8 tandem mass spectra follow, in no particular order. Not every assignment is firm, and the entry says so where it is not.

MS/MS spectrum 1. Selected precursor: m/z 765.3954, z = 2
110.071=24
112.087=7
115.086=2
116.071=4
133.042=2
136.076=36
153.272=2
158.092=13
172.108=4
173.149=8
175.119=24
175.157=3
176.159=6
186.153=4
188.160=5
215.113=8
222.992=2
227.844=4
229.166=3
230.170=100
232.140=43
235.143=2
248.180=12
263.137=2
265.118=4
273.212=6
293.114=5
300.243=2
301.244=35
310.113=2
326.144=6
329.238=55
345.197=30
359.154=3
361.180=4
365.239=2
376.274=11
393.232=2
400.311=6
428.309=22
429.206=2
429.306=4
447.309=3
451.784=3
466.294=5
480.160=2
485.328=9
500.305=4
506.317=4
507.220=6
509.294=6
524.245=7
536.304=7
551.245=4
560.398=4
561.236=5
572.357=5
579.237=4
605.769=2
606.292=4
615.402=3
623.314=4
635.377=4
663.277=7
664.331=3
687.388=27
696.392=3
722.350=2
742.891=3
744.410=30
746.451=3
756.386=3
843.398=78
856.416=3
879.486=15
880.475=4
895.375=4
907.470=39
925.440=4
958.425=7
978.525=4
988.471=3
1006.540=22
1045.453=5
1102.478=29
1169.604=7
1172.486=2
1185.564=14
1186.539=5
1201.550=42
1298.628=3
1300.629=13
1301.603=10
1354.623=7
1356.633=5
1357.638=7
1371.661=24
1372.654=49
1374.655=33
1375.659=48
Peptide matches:
1) (tmt)-VVGSDGYVYEGR	confident
Elemental formula: C65[13C]4H105N16[15N]O22 | Backbone bonds with an ion: 11 of 11 | Taxon: Homo sapiens | Observed mass: 1528.776 Da
Annotation: 230.17 is cleaved tag, 843.40 is y(7), 329.24 is b(1), 232.14 is y(2), 1201.55 is y(11), 907.47 is b(7), 136.08 is immonium Y, 301.24 is a(1), 744.41 is b(6), 1102.48 is y(10), 687.39 is b(5), 175.12 is y(1), 1006.54 is b(8), 428.31 is b(2), 158.09 is y(1)-NH3, 485.33 is b(3), 215.11 is y(2)-NH3, 524.25 is y(4), 112.09 is immonium R-NH3, 958.43 is y(8), 1169.60 is b(9), 507.22 is y(4)-NH3, 400.31 is a(2), 572.36 is b(4), 293.11 is YE internal, 1045.45 is y(9), 361.18 is y(3), 623.31 is y(5), 606.29 is y(5)-NH3, 265.12 is YE-CO internal, 756.39 is prec-H2O^2+, 359.15 is VGSD internal, 263.14 is YV internal, 235.14 is YV-CO internal

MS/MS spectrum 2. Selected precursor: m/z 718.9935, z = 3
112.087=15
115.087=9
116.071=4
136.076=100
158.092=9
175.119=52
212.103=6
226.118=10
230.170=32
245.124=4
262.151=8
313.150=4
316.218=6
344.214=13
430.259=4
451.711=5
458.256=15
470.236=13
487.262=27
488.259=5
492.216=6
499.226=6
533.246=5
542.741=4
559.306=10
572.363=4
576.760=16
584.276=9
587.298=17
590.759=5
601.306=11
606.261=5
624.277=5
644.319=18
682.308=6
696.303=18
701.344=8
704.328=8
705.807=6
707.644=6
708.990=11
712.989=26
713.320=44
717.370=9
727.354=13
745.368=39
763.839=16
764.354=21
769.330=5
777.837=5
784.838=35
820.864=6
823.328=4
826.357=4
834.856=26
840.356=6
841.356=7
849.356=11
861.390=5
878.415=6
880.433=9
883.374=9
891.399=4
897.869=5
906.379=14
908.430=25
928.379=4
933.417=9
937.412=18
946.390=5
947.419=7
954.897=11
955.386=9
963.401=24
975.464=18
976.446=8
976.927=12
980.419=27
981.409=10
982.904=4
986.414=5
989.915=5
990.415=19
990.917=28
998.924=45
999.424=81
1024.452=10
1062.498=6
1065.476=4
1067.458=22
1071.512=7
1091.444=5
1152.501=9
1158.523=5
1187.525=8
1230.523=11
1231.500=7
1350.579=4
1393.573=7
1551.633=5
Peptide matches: no reliable match
Observed mass: 2153.959 Da

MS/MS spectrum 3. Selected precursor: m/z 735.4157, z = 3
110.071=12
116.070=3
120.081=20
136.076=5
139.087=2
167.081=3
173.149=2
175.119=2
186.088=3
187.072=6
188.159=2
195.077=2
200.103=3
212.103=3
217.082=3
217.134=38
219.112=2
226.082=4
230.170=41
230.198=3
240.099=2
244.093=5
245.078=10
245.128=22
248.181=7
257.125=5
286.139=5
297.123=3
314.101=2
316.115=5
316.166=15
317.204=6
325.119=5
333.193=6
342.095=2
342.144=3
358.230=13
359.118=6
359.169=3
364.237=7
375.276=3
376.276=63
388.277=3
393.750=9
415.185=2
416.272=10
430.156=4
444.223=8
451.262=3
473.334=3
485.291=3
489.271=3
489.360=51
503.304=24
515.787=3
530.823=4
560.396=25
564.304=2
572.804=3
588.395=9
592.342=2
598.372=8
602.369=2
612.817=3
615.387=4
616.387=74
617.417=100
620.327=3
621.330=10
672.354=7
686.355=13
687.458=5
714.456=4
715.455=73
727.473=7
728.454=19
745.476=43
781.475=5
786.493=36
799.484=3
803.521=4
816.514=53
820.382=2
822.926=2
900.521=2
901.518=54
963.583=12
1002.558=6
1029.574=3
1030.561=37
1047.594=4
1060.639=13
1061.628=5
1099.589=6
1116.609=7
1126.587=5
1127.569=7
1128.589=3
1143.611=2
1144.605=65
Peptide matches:
1) (tmt)-SVSLVADENPFAQGALK(tmt)	confident
Elemental formula: C93[13C]8H164N22[15N]2O30 | Backbone bonds with an ion: 16 of 16 | Taxon: Homo sapiens | Observed mass: 2203.225 Da
Annotation: 617.42 is y(4), 616.39 is b(4), 715.46 is b(5), 1144.61 is b(9), 376.28 is y(1), 901.52 is b(7), 816.51 is y(6), 489.36 is y(2), 745.48 is y(5), 230.17 is cleaved tag, 217.13 is PF-CO internal, 1030.56 is b(8), 786.49 is b(6), 560.40 is y(3), 503.30 is b(3), 245.13 is PF internal, 120.08 is immonium F, 728.45 is y(5)-NH3, 316.17 is PFA internal, 1060.64 is y(8), 963.58 is y(7), 416.27 is b(2), 245.08 is DE internal, 588.40 is a(4), 444.22 is PFAQ internal, 598.37 is b(4)-H2O, 1116.61 is a(9), 1127.57 is b(9)-NH3, 317.20 is b(1), 359.12 is DEN internal, 187.07 is AD internal, 257.13 is AQG internal, 687.46 is a(5), 316.12 is ADE internal, 286.14 is VAD internal, 1126.59 is b(9)-H2O, 244.09 is EN internal, 530.82 is y(8)^2+, 430.16 is ADEN internal, 226.08 is EN-H2O internal, 799.48 is y(6)-NH3, 388.28 is a(2), 186.09 is QG internal, 212.10 is NP internal, 485.29 is b(3)-H2O, 217.08 is DE-CO internal, 200.10 is AQ internal, 359.17 is NPF internal, 415.19 is VADE internal, 219.11 is FA internal

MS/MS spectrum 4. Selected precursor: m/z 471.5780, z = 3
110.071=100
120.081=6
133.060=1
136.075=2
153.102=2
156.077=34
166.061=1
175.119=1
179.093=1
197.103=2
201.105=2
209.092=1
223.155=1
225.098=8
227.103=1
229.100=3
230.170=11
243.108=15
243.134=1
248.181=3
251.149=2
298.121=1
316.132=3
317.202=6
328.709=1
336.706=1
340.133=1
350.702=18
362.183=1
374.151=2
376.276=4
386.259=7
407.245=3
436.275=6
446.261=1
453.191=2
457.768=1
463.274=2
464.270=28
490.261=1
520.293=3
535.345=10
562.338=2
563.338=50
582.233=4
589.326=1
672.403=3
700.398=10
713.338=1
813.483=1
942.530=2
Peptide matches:
1) (tmt)-SFVHLEPMSH	confident
Elemental formula: C61[13C]4H98N15[15N]O17S | Backbone bonds with an ion: 9 of 9 | Taxon: Homo sapiens | Observed mass: 1411.712 Da
Annotation: 110.07 is immonium H, 563.34 is b(3), 156.08 is y(1), 464.27 is b(2), 350.70 is b(4)^2+, 243.11 is y(2), 230.17 is cleaved tag, 535.35 is a(3), 700.40 is b(4), 225.10 is y(2)-H2O, 317.20 is b(1), 120.08 is immonium F, 436.28 is a(2), 582.23 is y(5)-H2O, 520.29 is b(7)^2+, 672.40 is a(4), 316.13 is PMS internal, 407.25 is b(5)^2+, 229.10 is PM internal, 201.11 is PM-CO internal, 374.15 is y(3), 251.15 is HL internal, 942.53 is b(6), 453.19 is y(4)-H2O, 223.16 is HL-CO internal, 813.48 is b(5), 446.26 is b(2)-H2O, 298.12 is PMS-H2O internal, 243.13 is LE internal, 227.10 is EP internal, 209.09 is EP-H2O internal

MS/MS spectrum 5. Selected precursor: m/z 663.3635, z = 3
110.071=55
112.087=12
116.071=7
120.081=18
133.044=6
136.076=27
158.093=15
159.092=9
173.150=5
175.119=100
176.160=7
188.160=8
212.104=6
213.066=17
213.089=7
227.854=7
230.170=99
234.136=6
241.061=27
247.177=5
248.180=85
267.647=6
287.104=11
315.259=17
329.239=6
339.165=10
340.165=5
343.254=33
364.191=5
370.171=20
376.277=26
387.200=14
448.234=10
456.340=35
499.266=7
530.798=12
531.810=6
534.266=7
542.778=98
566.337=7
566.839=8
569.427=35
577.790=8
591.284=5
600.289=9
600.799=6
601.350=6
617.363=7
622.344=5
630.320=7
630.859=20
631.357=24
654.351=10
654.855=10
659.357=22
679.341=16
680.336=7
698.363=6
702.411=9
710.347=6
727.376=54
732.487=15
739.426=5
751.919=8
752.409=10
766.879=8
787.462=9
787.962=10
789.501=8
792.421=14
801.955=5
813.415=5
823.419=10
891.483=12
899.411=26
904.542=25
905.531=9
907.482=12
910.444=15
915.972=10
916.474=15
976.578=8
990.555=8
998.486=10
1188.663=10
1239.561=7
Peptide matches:
1) (tmt)-LLIYGN(deam)SNRPSGVPDR	confident
Elemental formula: C84[13C]4H143N24[15N]O27 | Backbone bonds with an ion: 12 of 15 | Taxon: Homo sapiens | Observed mass: 1987.069 Da
Annotation: 175.12 is y(1), 230.17 is cleaved tag, 542.78 is y(10)^2+, 727.38 is y(7), 569.43 is b(3), 456.34 is b(2), 343.25 is b(1), 136.08 is immonium Y, 904.54 is b(6), 631.36 is b(9)^2+, 370.17 is y(3)-NH3, 315.26 is a(1), 732.49 is b(4), 158.09 is y(1)-NH3, 387.20 is y(3), 112.09 is immonium R-NH3, 907.48 is b(15)^2+, 823.42 is y(15)^2+, 600.29 is y(11)^2+, 789.50 is b(5), 766.88 is y(14)^2+, 751.92 is b(12)^2+, 499.27 is y(9)^2+, 1239.56 is y(12)-NH3, 630.32 is y(6), 534.27 is y(10)-NH3^2+, 213.09 is PD internal, 710.35 is y(13)^2+, 622.34 is b(9)-H2O^2+, 364.19 is y(7)^2+, 591.28 is y(11)-H2O^2+

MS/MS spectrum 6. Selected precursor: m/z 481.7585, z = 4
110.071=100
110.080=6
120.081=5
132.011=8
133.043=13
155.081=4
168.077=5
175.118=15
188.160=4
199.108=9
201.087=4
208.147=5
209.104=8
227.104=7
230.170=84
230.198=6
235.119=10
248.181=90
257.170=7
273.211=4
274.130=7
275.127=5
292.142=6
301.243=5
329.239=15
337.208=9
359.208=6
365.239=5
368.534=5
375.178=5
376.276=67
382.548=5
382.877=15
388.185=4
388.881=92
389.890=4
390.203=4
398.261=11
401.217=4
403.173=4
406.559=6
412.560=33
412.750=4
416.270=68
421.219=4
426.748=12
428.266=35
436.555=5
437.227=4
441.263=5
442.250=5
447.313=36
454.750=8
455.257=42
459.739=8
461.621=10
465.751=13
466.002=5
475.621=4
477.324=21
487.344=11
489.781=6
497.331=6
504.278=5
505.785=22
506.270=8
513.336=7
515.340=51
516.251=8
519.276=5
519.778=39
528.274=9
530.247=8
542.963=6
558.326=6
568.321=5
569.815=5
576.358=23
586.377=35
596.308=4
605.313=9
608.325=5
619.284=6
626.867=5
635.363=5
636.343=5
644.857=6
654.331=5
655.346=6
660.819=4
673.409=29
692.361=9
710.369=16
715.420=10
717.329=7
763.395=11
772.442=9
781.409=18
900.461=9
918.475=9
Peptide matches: no confident match
Observed mass: 1923.005 Da

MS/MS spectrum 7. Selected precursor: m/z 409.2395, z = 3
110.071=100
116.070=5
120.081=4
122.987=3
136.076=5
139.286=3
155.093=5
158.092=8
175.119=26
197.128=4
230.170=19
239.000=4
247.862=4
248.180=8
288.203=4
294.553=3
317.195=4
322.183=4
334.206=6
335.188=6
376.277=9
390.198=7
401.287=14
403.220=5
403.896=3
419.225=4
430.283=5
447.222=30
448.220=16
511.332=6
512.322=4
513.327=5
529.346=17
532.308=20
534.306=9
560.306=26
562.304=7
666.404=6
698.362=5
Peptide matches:
1) (tmt)-C(cam)GLHQLLR	confident
Elemental formula: C50[13C]4H93N16[15N]O13S | Backbone bonds with an ion: 7 of 7 | Observed mass: 1224.697 Da
Annotation: 110.07 is immonium H, 447.22 is b(2), 560.31 is b(3), 175.12 is y(1), 532.31 is a(3), 230.17 is cleaved tag, 529.35 is y(4), 401.29 is y(3), 158.09 is y(1)-NH3, 390.20 is b(1), 666.40 is y(5), 511.33 is y(4)-H2O, 512.32 is y(4)-NH3, 288.20 is y(2), 419.23 is a(2)

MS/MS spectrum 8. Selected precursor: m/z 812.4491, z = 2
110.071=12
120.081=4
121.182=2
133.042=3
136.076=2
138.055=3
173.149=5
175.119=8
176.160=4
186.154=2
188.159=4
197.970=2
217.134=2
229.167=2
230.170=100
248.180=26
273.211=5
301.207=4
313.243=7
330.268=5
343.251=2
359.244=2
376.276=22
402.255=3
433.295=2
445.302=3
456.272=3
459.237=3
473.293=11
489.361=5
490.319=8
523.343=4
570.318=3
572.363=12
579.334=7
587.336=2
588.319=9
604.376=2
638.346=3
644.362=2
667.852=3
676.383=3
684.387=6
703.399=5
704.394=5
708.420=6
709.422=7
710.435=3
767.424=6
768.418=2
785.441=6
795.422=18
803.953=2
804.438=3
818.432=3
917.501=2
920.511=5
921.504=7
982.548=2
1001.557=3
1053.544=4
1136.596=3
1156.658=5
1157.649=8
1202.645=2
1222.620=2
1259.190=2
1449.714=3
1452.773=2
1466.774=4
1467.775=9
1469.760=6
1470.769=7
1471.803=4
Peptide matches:
1) (tmt)-ATAVMPDGQFK(tmt) selected as M+1	fairly confident
Elemental formula: C67[13C]8H121N15[15N]2O20S | Backbone bonds with an ion: 8 of 10 | Taxon: Homo sapiens | Observed mass: 1622.884 Da (M+1 peak)
Annotation: 230.17 is cleaved tag, 376.28 is y(1), 572.36 is b(4), 473.29 is b(3), 709.42 is y(4) iso1, 708.42 is y(4), 273.21 is a(1), 920.51 is y(6), 703.40 is b(5), 301.21 is b(1), 523.34 is y(2), 120.08 is immonium F, 402.26 is b(2), 445.30 is a(3), 359.24 is y(1)-NH3

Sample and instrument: The sample is from Homo sapiens. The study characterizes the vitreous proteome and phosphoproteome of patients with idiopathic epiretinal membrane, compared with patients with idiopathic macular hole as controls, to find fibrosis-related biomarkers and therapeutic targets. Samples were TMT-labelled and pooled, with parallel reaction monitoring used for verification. Sample conditions: material: vitreous humor. The proteins had been digested by trypsin. The fragmentation method was HCD, and the measurements were made on Orbitrap Exploris 480.